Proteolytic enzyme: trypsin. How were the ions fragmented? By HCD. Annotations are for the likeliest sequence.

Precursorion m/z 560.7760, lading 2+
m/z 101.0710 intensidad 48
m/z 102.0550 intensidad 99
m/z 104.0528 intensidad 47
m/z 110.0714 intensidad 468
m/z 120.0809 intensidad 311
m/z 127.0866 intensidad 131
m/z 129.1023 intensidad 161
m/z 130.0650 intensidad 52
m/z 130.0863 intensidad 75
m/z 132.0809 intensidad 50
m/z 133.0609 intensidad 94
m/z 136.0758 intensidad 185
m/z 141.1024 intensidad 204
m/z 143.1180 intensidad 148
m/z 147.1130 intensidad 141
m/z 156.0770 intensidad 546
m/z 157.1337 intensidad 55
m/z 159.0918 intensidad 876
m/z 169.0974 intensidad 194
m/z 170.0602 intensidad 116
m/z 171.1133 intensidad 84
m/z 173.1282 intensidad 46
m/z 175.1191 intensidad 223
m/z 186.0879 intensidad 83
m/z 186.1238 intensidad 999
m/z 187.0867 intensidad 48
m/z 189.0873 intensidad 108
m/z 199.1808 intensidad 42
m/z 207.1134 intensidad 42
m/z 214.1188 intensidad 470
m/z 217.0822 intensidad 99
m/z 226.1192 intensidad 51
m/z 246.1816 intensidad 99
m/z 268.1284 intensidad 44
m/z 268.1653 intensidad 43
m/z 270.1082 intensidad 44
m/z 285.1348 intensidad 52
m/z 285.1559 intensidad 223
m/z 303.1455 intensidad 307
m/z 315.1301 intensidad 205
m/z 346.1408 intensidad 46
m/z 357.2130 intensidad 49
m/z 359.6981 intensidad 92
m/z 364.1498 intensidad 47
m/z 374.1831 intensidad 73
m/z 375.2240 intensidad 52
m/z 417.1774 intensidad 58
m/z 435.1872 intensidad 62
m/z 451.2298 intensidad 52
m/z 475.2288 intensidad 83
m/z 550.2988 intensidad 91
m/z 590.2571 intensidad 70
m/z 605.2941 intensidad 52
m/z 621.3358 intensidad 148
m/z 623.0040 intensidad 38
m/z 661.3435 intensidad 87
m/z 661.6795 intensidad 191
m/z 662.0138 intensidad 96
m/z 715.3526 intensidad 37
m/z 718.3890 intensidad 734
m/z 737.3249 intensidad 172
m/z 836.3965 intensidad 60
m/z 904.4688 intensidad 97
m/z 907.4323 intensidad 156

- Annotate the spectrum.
  156.0770	y1
303.1455	y2
374.1831	y3
475.2288	y4
590.2571	y5
737.3249	y6
836.3965	y7
907.4323	y8
214.1188	b2
285.1559	b3
285.1348	y2-H2O
268.1284	b3-NH3
186.1238	a2
346.1408	internal FDT-H2O
364.1498	internal FDT
435.1872	internal FDTA
110.0714	Imm-H
120.0809	Imm-F

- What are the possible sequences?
  NVAVFDTAFH (99%)